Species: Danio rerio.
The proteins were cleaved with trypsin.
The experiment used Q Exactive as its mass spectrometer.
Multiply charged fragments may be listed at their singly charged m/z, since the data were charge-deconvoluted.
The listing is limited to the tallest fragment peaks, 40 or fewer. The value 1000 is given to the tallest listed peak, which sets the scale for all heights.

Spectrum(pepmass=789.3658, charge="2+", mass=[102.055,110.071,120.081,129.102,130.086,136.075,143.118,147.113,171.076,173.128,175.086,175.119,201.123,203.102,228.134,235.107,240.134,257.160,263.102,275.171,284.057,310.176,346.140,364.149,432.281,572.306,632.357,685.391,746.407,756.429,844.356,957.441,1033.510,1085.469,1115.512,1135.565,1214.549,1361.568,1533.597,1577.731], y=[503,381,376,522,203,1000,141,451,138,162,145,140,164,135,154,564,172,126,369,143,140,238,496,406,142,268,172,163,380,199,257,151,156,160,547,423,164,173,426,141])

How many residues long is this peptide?
Number of residues: 14.

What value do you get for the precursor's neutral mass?
1576.717 Da, found by subtracting 1.00728 from the m/z and multiplying the difference by 2.

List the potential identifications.
- DFTVSALHGDMEQK | 0.99

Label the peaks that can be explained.
| m/z | ion |
|---|---|
| 102.055 | immonium E |
| 110.071 | immonium H |
| 120.081 | immonium F |
| 129.102 | y1-H2O+ |
| 130.086 | y1-NH3+ |
| 147.113 | y1+ |
| 235.107 | a2+ |
| 257.160 | y2-H2O+ |
| 263.102 | b2+ |
| 275.171 | y2+ |
| 346.140 | b3-H2O+ |
| 364.149 | b3+ |
| 844.356 | y7+ |
| 957.441 | y8+ |
| 1115.512 | y10+ |
| 1577.731 | precursor+ |

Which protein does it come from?
RNA helicase (eif4a1a, Q802C9), residues 296 to 309.

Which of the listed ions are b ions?
b2 and b3.

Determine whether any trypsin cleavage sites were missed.
No missed sites.

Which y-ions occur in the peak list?
y1, y2, y7, y8 and y10.